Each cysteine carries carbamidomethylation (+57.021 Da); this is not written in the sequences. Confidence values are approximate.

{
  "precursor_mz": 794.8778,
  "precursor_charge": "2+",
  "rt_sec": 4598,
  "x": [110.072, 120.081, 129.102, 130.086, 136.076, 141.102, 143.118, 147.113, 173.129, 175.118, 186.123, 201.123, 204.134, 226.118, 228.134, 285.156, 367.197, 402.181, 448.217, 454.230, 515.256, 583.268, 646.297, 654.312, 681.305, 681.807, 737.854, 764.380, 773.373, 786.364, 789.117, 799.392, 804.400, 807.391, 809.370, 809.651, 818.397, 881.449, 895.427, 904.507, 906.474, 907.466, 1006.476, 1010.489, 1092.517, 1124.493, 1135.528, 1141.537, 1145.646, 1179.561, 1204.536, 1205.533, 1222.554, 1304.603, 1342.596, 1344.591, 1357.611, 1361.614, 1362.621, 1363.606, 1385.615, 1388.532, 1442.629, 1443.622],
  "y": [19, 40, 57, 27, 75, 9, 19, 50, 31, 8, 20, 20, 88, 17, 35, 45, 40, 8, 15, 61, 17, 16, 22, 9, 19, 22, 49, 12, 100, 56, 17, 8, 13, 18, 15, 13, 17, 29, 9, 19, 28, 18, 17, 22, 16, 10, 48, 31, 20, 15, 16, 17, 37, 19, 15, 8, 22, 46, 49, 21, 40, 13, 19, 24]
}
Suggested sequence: [Carbamyl]-ALGYMERAAESYGK
Match probability: 99%
Mods: carbamylation on the N-terminus | Molecular formula: C68H105N19O23S | Calculated monoisotopic mass: 1587.7351 Da | Mass error: +3.7 ppm | Cleavages seen: 12 of 13 | From protein: General transcription factor 3C polypeptide 3 (GTF3C3, Q9Y5Q9) | Location: 468-481 | Residues the ladder does not order: R7-A8
Fragment ions: {"129.102": "y1-H2O+", "130.086": "y1-NH3+", "136.076": "imm Y", "147.113": "y1+", "186.123": "y2-H2O+", "204.134": "y2+", "228.134": "b2+", "285.156": "b3+", "367.197": "y3+", "448.217": "b4+", "454.230": "y4+", "583.268": "y5+", "654.312": "y6+", "681.305": "y12++", "681.807": "y12++ M+1", "737.854": "y13++", "786.364": "p-NH3++", "881.449": "y8+", "1006.476": "b9+", "1010.489": "y9+", "1124.493": "y10-NH3+", "1135.528": "b10+", "1141.537": "y10+", "1204.536": "b11-H2O+", "1205.533": "b11-NH3+", "1222.554": "b11+", "1304.603": "y11+", "1344.591": "y12-NH3+", "1357.611": "a12+", "1361.614": "y12+", "1362.621": "y12+ M+1", "1385.615": "b12+", "1442.629": "b13+", "1443.622": "b13+ M+1"}

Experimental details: Organism(s): Homo sapiens. The digestion used trypsin. Fragmentation was done with HCD.